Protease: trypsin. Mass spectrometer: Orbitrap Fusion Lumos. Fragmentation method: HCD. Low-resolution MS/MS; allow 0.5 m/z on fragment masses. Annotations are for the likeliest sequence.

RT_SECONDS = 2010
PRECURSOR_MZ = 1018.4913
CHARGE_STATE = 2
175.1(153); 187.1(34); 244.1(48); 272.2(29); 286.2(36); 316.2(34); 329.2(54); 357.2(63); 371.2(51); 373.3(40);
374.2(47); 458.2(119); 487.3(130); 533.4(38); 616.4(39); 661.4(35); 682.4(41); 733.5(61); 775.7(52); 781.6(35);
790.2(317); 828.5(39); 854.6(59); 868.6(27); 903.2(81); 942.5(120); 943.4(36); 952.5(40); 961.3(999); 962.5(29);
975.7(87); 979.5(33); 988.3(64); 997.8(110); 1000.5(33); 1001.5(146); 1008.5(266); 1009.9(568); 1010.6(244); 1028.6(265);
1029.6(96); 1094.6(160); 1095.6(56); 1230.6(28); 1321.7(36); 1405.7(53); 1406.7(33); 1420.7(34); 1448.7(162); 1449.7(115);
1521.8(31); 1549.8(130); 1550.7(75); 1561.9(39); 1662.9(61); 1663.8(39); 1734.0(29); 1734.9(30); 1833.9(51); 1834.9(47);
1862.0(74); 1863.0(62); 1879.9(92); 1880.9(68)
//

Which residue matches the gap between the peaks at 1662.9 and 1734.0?
A gap of 71.1 fits alanine (A), residue mass 71.0.

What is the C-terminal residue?
R, that is, arginine.

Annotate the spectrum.
y18++ = 961.3 | prec-H2O++ = 1009.9 | y15++ = 790.2 | y14-NH3 = 1448.7 | y1 = 175.1 | b14 = 1549.8 | y5 = 487.3 | b4 = 458.2 | y14-NH3 iso1 = 1449.7 | b14 iso1 = 1550.7 | b18 = 1862.0 | y4-NH3 = 357.2 | b18 iso1 = 1863.0 | y14++ = 733.5 | b15 = 1662.9 | y16++ = 854.6 | b3 = 329.2 | a18 = 1833.9 | y4 = 374.2 | b7-NH3 = 682.4 | b15 iso1 = 1663.8 | y8 = 828.5 | y6 = 616.4 | y15-NH3 = 1561.9 | b12 = 1321.7 | y3-NH3 = 286.2 | b13 = 1420.7 | a2 = 187.1 | a14 = 1521.8 | b16 iso1 = 1734.9 | b16 = 1734.0

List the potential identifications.
1) DVNEIGACRM[Oxidation]CLVEIAGAR	secure

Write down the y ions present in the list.
y1, y4, y5, y6, y8, y14, y15, y16 and y18.

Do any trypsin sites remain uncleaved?
1, namely after R9.

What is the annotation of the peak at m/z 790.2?
Peak at m/z 790.2, assigned y15++: the last 15 residues (IGACRMCLVEIAGAR), charge 2+.